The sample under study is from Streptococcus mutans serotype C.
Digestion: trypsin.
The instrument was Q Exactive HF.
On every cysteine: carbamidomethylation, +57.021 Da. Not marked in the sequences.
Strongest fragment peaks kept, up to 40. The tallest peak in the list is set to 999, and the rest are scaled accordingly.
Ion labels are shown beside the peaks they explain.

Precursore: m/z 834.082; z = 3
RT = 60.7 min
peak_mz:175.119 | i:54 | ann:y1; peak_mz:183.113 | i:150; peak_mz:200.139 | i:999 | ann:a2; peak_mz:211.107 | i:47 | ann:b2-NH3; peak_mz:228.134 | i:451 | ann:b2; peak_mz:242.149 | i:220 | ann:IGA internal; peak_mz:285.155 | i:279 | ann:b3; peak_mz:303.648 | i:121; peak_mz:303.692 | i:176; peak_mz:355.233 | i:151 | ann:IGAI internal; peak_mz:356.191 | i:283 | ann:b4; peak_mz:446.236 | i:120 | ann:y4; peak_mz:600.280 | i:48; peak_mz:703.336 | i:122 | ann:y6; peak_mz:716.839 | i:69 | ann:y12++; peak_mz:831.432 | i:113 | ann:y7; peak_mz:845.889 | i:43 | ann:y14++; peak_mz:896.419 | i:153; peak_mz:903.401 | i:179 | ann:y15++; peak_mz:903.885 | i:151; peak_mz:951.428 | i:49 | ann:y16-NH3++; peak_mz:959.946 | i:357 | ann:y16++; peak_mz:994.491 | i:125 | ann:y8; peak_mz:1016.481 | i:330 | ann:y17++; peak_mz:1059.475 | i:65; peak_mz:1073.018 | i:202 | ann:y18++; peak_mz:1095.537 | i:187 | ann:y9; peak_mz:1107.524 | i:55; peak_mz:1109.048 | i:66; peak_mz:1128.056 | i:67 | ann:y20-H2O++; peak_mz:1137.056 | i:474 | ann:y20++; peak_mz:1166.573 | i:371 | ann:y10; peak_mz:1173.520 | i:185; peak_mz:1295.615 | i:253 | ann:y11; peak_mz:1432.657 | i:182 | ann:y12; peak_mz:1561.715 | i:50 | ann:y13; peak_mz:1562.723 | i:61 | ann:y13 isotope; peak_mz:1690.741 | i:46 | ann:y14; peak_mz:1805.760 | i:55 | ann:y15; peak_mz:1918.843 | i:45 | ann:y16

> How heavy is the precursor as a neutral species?
It is 2499.224 Da, since (m/z − 1.00728) × 3 gives that value.

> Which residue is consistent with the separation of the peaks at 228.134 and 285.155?
The gap amounts to 57.021; the matching residue is glycine (G) at residue mass 57.021.

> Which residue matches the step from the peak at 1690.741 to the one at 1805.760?
Observed 115.019, residue mass 115.027, matched to aspartate (D).

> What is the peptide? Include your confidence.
{"NIGAIIIDEEHEATYKQESSPR": "99%"}

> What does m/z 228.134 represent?
The m/z 228.134 peak is b2, meaning the first 2 residues (NI), charge 1+.

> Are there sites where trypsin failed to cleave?
Missed cleavage count: 1; located after K16.